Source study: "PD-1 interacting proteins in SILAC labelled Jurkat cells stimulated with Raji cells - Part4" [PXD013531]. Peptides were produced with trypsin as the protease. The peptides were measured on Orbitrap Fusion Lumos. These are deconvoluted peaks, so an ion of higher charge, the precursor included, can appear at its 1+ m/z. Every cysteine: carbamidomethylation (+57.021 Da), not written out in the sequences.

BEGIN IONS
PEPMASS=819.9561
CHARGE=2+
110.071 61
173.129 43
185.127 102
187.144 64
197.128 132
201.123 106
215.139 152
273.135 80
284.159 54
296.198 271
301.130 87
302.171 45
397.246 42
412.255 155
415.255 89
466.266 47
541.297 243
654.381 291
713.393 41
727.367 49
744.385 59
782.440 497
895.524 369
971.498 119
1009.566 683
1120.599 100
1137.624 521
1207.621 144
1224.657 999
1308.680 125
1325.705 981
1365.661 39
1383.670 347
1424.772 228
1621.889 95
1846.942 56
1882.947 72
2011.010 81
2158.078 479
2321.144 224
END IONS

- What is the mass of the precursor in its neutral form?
  1637.898 Da; that is (m/z − 1.00728) times 2.

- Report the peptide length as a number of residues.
  Its length is 14 residues.

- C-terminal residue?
  Arginine, symbol R.

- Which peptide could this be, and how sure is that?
  - LTVTSQNLQLENLR[+10.0083] (prob. 99%)

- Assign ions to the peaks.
  185.127: y1 +R[+10.0083], 412.255: y3 +NL, 541.297: y4 +E, 654.381: y5 +L, 782.440: y6 +Q, 895.524: y7 +L, 1009.566: y8 +N, 1137.624: y9 +Q, 1224.657: y10 +S, 1325.705: y11 +T, 1424.772: y12 +V, 215.139: b2 +LT, 415.255: b4 +VT, 744.385: b7 +SQN, 1120.599: y9-NH3, 1207.621: y10-NH3, 1308.680: y11-NH3, 197.128: b2-H2O, 296.198: b3-H2O, 397.246: b4-H2O, 727.367: b7-NH3, 187.144: a2, 173.129: TV-CO internal, 201.123: TV internal, 284.159: TVT-H2O internal, 302.171: TVT internal

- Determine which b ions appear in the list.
  b2, b4 and b7.

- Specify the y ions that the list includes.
  y1, y3, y4, y5, y6, y7, y8, y9, y10, y11 and y12.

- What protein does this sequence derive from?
  HLA class II histocompatibility antigen gamma chain (CD74, P04233), residues 81 to 94.